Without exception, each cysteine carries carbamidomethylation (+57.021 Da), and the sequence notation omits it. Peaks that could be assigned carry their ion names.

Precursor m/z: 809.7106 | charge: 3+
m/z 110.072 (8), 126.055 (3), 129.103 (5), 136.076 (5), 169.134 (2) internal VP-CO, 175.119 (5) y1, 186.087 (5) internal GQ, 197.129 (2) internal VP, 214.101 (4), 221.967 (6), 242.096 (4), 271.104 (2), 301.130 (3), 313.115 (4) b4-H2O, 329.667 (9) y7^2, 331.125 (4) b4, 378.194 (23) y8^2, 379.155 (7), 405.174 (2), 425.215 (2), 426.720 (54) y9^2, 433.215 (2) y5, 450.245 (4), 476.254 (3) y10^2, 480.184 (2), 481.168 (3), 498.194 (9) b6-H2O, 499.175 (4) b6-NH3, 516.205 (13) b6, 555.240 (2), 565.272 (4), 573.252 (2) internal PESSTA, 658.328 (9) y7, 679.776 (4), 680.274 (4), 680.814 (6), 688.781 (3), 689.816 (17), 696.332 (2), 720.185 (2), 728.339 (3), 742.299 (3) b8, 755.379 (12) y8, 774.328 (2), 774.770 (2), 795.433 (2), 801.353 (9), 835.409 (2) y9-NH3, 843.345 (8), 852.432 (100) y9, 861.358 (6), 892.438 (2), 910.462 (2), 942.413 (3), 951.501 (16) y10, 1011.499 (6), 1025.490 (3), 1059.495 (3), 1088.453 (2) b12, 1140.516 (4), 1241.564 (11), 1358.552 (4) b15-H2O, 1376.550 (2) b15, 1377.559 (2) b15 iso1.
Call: GGSEGQPESSTASNSVVPPPQGGSGR as its M+1 isotope
How sure: probable, 90%
Also possible: none found
Modified residues: none
Protein match: NHS-like protein 3 (NHSL3, Q9P206)
Measured neutral mass: 2426.110 Da (M+1 peak)
Order not fixed by the main ion series: G1-E4, G5-Q6, P7-E8, S9-A12, S13-S15, P20-Q21, G22-G25

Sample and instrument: Material from Homo sapiens was analysed. Sample conditions: material: kidney tissue; method: LC-MS/MS, Q Exactive HF. Cleavage enzyme: trypsin. Fragmentation = HCD.